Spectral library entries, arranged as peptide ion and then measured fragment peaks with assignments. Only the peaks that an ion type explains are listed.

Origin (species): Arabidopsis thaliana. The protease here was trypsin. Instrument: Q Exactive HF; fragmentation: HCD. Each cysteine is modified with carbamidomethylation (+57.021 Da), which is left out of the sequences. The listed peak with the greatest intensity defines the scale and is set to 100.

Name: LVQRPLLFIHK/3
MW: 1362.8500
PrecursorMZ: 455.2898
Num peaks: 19
110.072 73 immonium H
120.081 18 immonium F
129.103 25 y1-H2O
130.086 13 y1-NH3
147.112 19 y1
185.165 100 a2
213.159 23 b2
251.151 12 int IH
266.161 18 y2-H2O
284.171 33 y2
285.169 5 int QR
397.258 5 y3
544.324 6 y4
567.846 18 y9-NH3++
576.357 62 y9++
625.887 33 y10++
657.408 4 y5
707.459 6 b6
967.609 16 b8
Probability correct: 99%